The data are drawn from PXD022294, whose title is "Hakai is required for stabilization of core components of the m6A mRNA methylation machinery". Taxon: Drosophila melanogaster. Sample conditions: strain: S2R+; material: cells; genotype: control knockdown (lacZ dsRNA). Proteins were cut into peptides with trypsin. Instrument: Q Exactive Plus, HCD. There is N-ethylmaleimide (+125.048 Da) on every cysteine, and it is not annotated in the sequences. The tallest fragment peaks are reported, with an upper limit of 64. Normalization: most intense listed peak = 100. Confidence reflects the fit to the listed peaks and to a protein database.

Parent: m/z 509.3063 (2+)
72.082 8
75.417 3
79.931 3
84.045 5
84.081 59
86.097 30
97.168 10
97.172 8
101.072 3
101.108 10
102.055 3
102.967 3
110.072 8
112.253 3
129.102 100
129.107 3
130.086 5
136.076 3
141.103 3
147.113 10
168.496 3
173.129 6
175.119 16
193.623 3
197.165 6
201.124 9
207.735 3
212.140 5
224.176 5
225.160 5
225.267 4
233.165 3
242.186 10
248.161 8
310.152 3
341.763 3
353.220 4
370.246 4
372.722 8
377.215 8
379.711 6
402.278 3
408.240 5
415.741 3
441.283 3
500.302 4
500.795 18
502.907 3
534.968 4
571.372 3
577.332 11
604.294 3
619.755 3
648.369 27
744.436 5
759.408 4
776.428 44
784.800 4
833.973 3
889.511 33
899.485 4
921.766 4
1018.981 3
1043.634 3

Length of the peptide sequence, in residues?
9 residues.

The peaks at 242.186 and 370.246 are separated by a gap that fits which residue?
Measured gap 128.060 versus residue mass 128.059: a match to glutamine (Q).

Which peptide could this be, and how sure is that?
KLQATVTTR (0.99)

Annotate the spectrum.
Imm-V	72.082
Imm-Q-NH3	84.045
Imm-K-NH3	84.081
Imm-L/I	86.097
Imm-Q	101.072
a1+	101.108
int. TV-CO	173.129
y1+	175.119
int. TV	201.124
b4-H2O++	212.140
b2-H2O+	224.176
b2-NH3+	225.160
b2+	242.186
b3-NH3+	353.220
b3+	370.246
y3+	377.215
y7-H2O++	379.711
b4+	441.283
precursor-H2O++	500.302
precursor-NH3++	500.795
y5+	577.332
y6+	648.369
y7-NH3+	759.408
y7+	776.428
y8+	889.511

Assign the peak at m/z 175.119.
You are looking at y1+ at m/z 175.119, which corresponds to the last residue (R), charge 1+.